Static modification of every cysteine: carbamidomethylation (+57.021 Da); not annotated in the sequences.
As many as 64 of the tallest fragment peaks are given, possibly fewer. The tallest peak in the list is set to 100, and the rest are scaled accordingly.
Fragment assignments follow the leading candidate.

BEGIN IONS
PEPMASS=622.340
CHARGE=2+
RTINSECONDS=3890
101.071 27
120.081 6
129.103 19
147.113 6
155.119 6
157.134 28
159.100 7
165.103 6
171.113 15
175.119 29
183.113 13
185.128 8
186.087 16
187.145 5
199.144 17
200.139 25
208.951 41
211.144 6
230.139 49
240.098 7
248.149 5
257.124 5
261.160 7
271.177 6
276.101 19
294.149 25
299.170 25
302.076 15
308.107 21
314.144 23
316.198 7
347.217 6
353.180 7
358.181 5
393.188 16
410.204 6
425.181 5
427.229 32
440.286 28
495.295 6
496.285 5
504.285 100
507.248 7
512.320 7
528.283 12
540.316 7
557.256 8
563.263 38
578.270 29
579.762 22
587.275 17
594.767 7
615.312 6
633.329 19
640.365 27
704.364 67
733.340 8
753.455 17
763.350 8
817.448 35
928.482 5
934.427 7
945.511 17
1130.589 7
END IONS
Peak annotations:
y1+	147.113
y2+	294.149
y4+	504.285
y5+	633.329
y6+	704.364
y7+	817.448
y8+	945.511
y10+	1130.589
b2+	171.113
b3+	299.170
b4+	427.229
b5+	540.316
y1-H2O+	129.103
y4-CH4SO+	440.286
y5-H2O+	615.312
y6-CH4SO+	640.365
y7-CH4SO+	753.455
y8-NH3+	928.482
y9-H2O++	528.283
b4-NH3+	410.204
a3+	271.177
a5+	512.320
internal-GQQ	314.144
internal-PLM[Oxidation]	358.181
imm Q	101.071
Candidate: IGQQIAEPLM[Oxidation]K
Confidence: 0.99
Modifications: oxidation on M10
Formula: C54H94N14O17S
Theoretical neutral mass: 1242.6642 Da
Intensity explained: 50%
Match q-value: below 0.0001
Protein match: Peptide ABC transporter ATP-binding protein (BSQ49_01075, A0A3S6QMV0)

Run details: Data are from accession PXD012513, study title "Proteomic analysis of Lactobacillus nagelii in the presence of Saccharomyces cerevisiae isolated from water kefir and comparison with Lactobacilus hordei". Recorded for this sample: organism: Liquorilactobacillus hordei; strain: TMW 1.1822; material: whole culture cells; treatment: none (single culture); time: 10 hour; medium: water kefir medium. Enzyme: trypsin. The fragmentation method was HCD, and the measurements were made on Q Exactive HF.